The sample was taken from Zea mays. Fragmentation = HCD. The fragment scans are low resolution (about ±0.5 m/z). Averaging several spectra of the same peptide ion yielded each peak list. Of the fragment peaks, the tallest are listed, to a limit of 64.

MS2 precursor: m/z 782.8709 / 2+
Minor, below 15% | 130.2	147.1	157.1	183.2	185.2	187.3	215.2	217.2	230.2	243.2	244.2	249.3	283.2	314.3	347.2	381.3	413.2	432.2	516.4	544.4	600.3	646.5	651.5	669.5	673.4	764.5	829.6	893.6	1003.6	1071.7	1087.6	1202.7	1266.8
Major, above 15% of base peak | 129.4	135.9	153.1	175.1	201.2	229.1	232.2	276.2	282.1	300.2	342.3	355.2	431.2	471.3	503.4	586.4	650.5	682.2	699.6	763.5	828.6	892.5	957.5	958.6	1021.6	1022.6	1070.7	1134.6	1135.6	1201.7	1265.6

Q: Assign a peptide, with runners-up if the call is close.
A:
#1 DSPMIEEIM[Oxidation]NITR, probability 99%

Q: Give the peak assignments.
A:
1021.6  y8
1134.6  y9
892.5  y7
682.2  y11++
1022.6  y8 M+1
282.1  b3-H2O
175.1  a2 or y1
431.2  b4
650.5  y5
763.5  y6
1135.6  y9 M+1
300.2  b3
276.2  y2
503.4  y4
1265.6  y10
893.6  y7 M+1
651.5  y5 M+1
544.4  b5
413.2  b4-H2O
764.5  y6 M+1
673.4  b6
1266.8  y10 M+1
157.1  y1-H2O
432.2  b4 M+1
516.4  a5

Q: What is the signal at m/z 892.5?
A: m/z 892.5: y7, the last 7 residues (EIMNITR), charge 1+.